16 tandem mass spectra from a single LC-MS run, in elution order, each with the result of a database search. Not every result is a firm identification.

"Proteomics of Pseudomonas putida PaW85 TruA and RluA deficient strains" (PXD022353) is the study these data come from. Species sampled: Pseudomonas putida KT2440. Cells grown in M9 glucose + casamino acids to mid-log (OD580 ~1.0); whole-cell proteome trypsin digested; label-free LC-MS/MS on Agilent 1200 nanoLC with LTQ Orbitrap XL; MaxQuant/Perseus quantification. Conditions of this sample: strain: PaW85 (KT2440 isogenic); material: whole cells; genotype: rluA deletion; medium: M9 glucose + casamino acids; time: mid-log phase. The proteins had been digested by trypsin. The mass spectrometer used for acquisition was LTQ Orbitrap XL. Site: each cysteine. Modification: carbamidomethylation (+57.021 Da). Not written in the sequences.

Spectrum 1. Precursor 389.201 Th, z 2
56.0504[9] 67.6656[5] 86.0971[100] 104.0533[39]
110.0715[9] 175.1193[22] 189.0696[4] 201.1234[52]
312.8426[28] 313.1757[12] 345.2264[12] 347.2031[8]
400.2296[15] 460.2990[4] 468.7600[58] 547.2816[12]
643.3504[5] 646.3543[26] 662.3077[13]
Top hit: MGELATR, probability 0.98
Labelled peaks: 86.0971 immonium L/I, 104.0533 immonium M, 175.1193 y1, 189.0696 b2, 347.2031 y3, 646.3543 y6

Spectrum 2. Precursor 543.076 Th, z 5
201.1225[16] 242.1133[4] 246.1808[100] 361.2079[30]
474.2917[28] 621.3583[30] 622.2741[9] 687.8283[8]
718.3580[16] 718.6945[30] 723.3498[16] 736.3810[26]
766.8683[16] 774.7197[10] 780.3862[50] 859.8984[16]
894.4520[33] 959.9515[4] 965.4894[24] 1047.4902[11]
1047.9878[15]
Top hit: TASLWSNHAERDKHIASADFLDVK, probability 0.90
Labelled peaks: 201.1225 int. SL, 242.1133 b3-H2O, 246.1808 y2, 361.2079 y3, 474.2917 y4, 621.3583 y5, 718.3580 y19³⁺, 718.6945 y19³⁺ iso1, 736.3810 y6, 780.3862 y20³⁺, 894.4520 y8, 965.4894 y9

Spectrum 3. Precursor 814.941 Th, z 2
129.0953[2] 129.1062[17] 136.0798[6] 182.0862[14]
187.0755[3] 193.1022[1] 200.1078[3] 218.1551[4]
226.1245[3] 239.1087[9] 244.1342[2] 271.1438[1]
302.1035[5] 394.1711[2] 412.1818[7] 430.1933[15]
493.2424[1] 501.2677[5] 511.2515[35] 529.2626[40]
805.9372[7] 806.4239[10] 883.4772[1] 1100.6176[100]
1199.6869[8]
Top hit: EGDKVPLTLTIEDAK, probability 0.60
Labelled peaks: 412.1818 b4-H2O, 430.1933 b4, 501.2677 a5, 511.2515 b5-H2O, 529.2626 b5, 805.9372 parent-H2O²⁺, 806.4239 parent-NH3²⁺, 1100.6176 y10, 1199.6869 y11

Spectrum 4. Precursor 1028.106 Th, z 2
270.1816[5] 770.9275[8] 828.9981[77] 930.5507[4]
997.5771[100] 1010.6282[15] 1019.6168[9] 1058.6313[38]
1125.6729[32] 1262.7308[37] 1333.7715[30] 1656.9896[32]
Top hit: GVLEPILAHKPQSLVIANR, probability 0.90
Labelled peaks: 270.1816 b3, 828.9981 y15²⁺, 997.5771 y9, 1058.6313 b10, 1125.6729 y10, 1262.7308 y11, 1333.7715 y12, 1656.9896 y15

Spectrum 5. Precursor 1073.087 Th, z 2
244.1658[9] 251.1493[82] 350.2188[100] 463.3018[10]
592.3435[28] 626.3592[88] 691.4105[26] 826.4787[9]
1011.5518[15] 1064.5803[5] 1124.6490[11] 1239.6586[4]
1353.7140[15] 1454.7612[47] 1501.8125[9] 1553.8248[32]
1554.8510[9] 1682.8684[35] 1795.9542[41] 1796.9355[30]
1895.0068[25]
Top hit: LHVIEVTNDLGQSLPGSPIR, probability 0.99
Labelled peaks: 251.1493 b2, 350.2188 b3, 463.3018 b4, 592.3435 b5, 626.3592 y6, 691.4105 b6, 826.4787 y8, 1011.5518 y10, 1064.5803 parent-NH3²⁺, 1124.6490 y11, 1239.6586 y12, 1353.7140 y13, 1454.7612 y14, 1501.8125 b14-H2O, 1553.8248 y15, 1682.8684 y16, 1795.9542 y17, 1895.0068 y18

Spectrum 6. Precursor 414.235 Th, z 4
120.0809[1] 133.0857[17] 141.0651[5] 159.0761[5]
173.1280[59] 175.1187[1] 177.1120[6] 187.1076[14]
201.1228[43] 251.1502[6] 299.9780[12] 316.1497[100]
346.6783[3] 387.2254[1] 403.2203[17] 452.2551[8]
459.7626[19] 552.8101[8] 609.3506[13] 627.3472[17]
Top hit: GELHLSVLIETMRR, probability 0.99
Labelled peaks: 159.0761 a2, 175.1187 y1, 346.6783 y5²⁺, 403.2203 y6²⁺, 452.2551 y11³⁺, 459.7626 y7²⁺, 552.8101 y9²⁺, 609.3506 y10²⁺

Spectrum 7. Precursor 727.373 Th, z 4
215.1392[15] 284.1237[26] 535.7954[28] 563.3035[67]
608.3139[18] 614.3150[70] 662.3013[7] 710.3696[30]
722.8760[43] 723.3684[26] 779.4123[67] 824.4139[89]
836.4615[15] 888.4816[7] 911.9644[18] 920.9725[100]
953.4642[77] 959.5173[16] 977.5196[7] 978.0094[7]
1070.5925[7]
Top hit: EIIKHSDSFHLHLPADIENFSELSK, probability 0.90
Labelled peaks: 215.1392 a2, 284.1237 int. PAD, 563.3035 y5, 614.3150 b16³⁺, 710.3696 y6, 722.8760 b12²⁺, 723.3684 y13-NH3²⁺, 779.4123 b13²⁺, 824.4139 y7, 911.9644 b16-H2O²⁺, 920.9725 b16²⁺, 953.4642 y8, 977.5196 b17²⁺

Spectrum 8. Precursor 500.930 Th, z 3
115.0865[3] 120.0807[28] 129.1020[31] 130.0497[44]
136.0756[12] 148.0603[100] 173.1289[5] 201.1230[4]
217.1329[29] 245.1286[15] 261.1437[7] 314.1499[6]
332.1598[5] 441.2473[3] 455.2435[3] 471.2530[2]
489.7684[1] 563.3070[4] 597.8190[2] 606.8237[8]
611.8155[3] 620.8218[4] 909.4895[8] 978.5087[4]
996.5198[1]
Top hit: KINDKYFPFSIE, probability 0.90
Labelled peaks: 120.0807 immonium F, 130.0497 y1-H2O, 136.0756 immonium Y, 148.0603 y1, 173.1289 int. SI-CO, 201.1230 int. SI, 217.1329 int. FP-CO, 245.1286 int. FP, 261.1437 y2, 314.1499 int. PFS-H2O, 332.1598 int. PFS, 455.2435 b7²⁺, 471.2530 b4, 611.8155 b10-H2O²⁺, 620.8218 b10²⁺, 909.4895 b7

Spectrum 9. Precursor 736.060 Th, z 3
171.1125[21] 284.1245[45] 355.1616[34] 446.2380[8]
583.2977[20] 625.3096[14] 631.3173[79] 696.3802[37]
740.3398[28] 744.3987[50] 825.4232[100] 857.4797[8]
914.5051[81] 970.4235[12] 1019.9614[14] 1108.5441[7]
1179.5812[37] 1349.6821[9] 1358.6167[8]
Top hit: HINFAIEPGEAIGIIGQNGAGK, probability 0.90
Labelled peaks: 171.1125 int. IG, 284.1245 int. EPG, 355.1616 int. PGEA, 446.2380 y5, 583.2977 b5, 631.3173 y7, 696.3802 b6, 744.3987 y8, 825.4232 b7, 857.4797 y9, 914.5051 y10, 1108.5441 b10, 1179.5812 b11, 1349.6821 b13

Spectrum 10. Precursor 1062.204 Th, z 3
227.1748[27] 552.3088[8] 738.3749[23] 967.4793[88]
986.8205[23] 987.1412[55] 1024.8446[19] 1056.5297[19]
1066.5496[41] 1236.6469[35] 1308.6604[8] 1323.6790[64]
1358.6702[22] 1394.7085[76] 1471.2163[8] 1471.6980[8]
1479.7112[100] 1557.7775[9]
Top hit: IIGNATDEVKEIESQYASGLVTQGEKYNK, probability 0.90
Labelled peaks: 227.1748 b2, 552.3088 y4, 738.3749 y6, 967.4793 y8, 1056.5297 parent-NH3³⁺, 1066.5496 y9, 1236.6469 y11, 1323.6790 y12, 1358.6702 y24²⁺, 1394.7085 y13, 1471.2163 y27-NH3²⁺, 1479.7112 y27²⁺, 1557.7775 y14

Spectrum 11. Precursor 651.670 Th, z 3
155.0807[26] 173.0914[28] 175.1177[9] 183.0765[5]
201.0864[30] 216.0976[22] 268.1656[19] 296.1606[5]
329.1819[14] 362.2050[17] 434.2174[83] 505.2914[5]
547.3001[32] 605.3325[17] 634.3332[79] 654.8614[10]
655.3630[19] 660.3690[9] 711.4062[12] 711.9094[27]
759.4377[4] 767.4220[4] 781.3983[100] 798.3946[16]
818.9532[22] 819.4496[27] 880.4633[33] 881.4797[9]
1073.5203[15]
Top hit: GPILTDSGGFQVFSLGAMR, probability 0.99
Labelled peaks: 155.0807 b2, 175.1177 y1, 268.1656 b3, 329.1819 int. SLGA, 434.2174 y4, 547.3001 y5, 634.3332 y6, 781.3983 y7, 798.3946 b9, 880.4633 y8, 1073.5203 b11

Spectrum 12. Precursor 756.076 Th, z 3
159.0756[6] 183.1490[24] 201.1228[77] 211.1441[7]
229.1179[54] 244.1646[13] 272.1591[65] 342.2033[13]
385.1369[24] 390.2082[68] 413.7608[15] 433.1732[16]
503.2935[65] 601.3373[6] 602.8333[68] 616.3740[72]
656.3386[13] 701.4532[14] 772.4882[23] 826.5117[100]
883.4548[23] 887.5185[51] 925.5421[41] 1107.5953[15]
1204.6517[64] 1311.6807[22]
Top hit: SALVTFVTAGDPGYDASLQILK, probability 0.90
Labelled peaks: 159.0756 b2, 244.1646 a3, 272.1591 b3, 433.1732 int. DPGY, 601.3373 b6-H2O, 602.8333 y11²⁺, 701.4532 y6, 772.4882 y7, 887.5185 y8, 1107.5953 y10, 1204.6517 y11

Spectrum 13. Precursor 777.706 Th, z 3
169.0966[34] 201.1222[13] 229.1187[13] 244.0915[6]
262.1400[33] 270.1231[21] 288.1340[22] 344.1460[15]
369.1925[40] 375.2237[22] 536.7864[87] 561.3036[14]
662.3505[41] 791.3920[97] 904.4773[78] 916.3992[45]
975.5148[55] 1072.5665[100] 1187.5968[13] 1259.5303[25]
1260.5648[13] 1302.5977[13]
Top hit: WTVVDEADLDDPAIETWLDK, probability 0.99
Labelled peaks: 169.0966 int. PA, 201.1222 int. TV, 229.1187 int. DL, 262.1400 y2, 270.1231 b2-H2O, 288.1340 b2, 344.1460 int. VDE, 369.1925 b3-H2O, 375.2237 y3, 536.7864 y9²⁺, 561.3036 y4, 662.3505 y5, 791.3920 y6, 904.4773 y7, 916.3992 b8, 975.5148 y8, 1072.5665 y9, 1187.5968 y10

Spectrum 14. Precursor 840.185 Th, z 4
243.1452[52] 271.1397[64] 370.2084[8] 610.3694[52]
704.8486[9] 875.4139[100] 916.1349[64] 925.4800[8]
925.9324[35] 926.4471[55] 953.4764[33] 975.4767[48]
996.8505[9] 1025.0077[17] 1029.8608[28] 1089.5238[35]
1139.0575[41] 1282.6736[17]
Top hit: GGGVVLEPIMKVEVVTPEDYLGDVMGDLNRR, probability 0.90
Labelled peaks: 243.1452 a4, 271.1397 b4, 370.2084 b5, 704.8486 y12²⁺, 875.4139 y15²⁺, 916.1349 y24³⁺, 925.9324 y16²⁺, 975.4767 y17²⁺, 996.8505 y26³⁺, 1025.0077 y18²⁺, 1029.8608 y27³⁺, 1089.5238 y19²⁺, 1139.0575 y20²⁺

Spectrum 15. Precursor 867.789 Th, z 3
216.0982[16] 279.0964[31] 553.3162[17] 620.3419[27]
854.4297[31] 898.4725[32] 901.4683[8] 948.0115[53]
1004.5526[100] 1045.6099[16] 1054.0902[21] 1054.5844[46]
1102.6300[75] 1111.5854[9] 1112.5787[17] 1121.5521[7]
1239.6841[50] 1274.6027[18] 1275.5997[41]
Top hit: YDSQVLVEQWIHGPEFTIAVLR picked at isotope +1, probability 0.70; else YDSEVLVEQWIHGPEFTIAVLR, probability 0.15
More than one sequence is compatible with the scan.
Labelled peaks for the first candidate: 216.0982 int. SQ, 279.0964 b2, 620.3419 y11²⁺, 898.4725 y15²⁺, 948.0115 y16²⁺, 1004.5526 y17²⁺, 1045.6099 y9, 1054.0902 y18²⁺, 1054.5844 y18²⁺ iso1, 1102.6300 y10, 1239.6841 y11

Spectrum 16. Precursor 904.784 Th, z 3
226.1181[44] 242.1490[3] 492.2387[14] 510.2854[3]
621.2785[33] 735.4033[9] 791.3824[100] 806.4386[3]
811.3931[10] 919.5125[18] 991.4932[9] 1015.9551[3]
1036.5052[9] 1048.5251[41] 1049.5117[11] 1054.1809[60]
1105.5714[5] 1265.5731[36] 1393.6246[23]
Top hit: LAPQPGELLWDVGAGCGSIGIEWMR, probability 0.90
Labelled peaks: 226.1181 int. PQ, 492.2387 y3, 621.2785 y4, 791.3824 y6, 806.4386 b8, 919.5125 b9, 991.4932 y8, 1048.5251 y9, 1265.5731 y11, 1393.6246 y13